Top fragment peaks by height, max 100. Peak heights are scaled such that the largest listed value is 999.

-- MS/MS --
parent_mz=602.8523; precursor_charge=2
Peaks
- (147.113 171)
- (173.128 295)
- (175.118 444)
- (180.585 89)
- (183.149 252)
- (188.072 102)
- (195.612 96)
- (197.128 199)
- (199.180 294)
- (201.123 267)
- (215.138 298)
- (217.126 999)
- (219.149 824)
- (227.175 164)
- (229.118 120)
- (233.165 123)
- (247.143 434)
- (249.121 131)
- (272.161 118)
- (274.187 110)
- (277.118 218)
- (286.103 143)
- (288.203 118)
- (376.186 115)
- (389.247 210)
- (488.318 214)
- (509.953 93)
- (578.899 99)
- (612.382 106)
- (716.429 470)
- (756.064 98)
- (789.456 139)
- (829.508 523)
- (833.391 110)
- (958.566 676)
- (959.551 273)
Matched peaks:
a2: 219.149
y7: 829.508
y6: 716.429
y1: 175.118
b2: 247.143
TL internal: 215.138
VT-CO internal: 173.128
VT internal: 201.123
FE internal: 277.118
y4: 488.318
y3: 389.247
TL-H2O internal: 197.128
FE-CO internal: 249.121
LD internal: 229.118
y2: 288.203
b3: 376.186
Peptide candidates:
  VFELDLVTLR 0.99
PTMs: none; Elemental formula: C56H93N13O16; Calculated mass: 1203.6863 Da; Error: +3.1 ppm; Explained intensity: 53%; Bond coverage: 7 of 9; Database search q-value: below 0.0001; From protein: Centromere protein F (CENPF, P49454); Neutral mass: 1203.690 Da; Order not shown by the fragments: V1-F2, D5-L6

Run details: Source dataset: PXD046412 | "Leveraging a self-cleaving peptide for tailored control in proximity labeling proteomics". The sample was obtained from Homo sapiens. Sample details: material: cells; extract: streptavidin pull-down of biotinylated proteins. The protease used was trypsin. Measurements were performed with Q Exactive HF as the instrument. Charge deconvolution was applied to those fragments whose charge was readable.